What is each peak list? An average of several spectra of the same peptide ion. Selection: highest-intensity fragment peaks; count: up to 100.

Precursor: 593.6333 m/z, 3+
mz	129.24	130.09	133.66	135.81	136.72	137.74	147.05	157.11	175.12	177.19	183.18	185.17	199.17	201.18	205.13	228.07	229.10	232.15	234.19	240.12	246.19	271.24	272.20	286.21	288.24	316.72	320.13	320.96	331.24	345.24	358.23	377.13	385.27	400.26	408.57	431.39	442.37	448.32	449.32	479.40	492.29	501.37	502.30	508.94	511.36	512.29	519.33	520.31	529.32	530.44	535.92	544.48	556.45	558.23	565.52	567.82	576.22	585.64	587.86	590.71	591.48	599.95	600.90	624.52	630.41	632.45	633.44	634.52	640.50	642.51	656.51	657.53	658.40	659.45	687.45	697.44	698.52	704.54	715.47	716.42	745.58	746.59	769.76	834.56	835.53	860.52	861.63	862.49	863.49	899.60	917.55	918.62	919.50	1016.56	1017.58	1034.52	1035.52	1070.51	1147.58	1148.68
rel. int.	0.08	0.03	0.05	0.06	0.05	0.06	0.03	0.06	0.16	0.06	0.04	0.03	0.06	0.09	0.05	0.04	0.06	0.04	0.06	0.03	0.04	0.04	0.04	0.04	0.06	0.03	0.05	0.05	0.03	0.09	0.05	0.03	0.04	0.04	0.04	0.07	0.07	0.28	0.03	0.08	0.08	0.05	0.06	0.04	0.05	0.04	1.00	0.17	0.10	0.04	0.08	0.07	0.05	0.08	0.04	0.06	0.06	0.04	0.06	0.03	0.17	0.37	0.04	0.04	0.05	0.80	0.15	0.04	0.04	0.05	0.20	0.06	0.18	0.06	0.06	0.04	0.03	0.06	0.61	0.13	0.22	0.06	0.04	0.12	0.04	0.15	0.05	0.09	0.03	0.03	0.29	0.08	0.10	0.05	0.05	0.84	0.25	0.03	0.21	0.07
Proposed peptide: RDLGSEGFGDLLAC(cam)IR
How sure: 99%
Modifications: carbamidomethylation on C14
Calculated mass: 1777.8781 Da
Share of listed intensity explained: 63%
Labelled peaks: y1 (175.12) | y2 (288.24) | y3 (448.32) | y4 (519.33) | y5 (632.45) | y6 (745.58) | y7 (860.52) | y8 (917.55) | b2 (272.20) | b3 (385.27) | b4 (442.37) | b5 (529.32) | b6 (658.40) | b7 (715.47) | b8 (862.49) | b9 (919.50) | b10 (1034.52) | b11 (1147.58) | y2-NH3 (271.24) | y4-NH3 (502.30) | b5-H2O (511.36) | b7-H2O (697.44) | b10-H2O (1016.56) | a1 (129.24) | y3 isotope (449.32) | y4 isotope (520.31) | b5 isotope (530.44) | y5 isotope (633.44) | b6 isotope (659.45) | b7 isotope (716.42) | y7 isotope (861.63) | b8 isotope (863.49) | y8 isotope (918.62) | b10 isotope (1035.52) | b11 isotope (1148.68)

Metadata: The material is from Zea mays. Which fragmentation method? HCD. Fragment m/z values are accurate only to about 0.5.